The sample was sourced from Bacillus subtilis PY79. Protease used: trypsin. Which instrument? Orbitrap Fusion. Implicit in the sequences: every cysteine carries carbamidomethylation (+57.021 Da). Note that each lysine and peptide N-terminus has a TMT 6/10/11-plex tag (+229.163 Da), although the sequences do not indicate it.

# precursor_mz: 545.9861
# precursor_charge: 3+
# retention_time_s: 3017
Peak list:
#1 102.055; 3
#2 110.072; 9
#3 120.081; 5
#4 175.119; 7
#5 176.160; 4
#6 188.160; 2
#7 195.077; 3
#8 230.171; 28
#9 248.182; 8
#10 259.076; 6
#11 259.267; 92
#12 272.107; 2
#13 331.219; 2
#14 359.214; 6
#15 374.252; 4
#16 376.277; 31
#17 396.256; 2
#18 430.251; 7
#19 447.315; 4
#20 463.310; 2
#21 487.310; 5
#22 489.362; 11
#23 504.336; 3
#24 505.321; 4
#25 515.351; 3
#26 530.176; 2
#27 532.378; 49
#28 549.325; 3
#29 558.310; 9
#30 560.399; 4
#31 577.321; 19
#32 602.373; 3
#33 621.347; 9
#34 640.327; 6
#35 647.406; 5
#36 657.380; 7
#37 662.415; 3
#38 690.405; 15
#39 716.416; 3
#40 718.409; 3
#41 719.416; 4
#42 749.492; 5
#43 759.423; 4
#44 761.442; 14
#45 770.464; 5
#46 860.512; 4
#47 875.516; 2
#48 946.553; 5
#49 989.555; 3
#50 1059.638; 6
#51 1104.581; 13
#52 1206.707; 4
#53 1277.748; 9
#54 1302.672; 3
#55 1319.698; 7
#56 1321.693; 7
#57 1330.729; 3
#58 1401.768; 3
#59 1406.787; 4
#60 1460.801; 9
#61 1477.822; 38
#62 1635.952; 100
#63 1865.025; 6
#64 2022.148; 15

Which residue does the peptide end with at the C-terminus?
Arginine, R.

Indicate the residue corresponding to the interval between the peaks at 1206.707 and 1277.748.
Taking the difference yields 71.041, in agreement with alanine (A), residue mass 71.037.

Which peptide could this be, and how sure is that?
EAFIAVEDKR
Certainty: high
Next best: none found

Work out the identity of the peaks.
E immonium 102.06
F immonium 120.08
y1 175.12
intact tag 230.17
a1 331.22
b1 359.21
b2 430.25
y2-NH3 515.35
y2 532.38
a3 549.33
b3 577.32
y3 647.41
b4 690.41
y4-NH3 759.42
b5 761.44
b6 860.51
y5 875.52
y6 946.55
b7 989.56
y7 1059.64
b8 1104.58
y8 1206.71
y9 1277.75
p 1635.95

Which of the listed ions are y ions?
y1, y2, y3, y5, y6, y7, y8 and y9.

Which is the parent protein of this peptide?
Penicillin-binding protein 1F (pbpF, P38050), residues 81 to 90.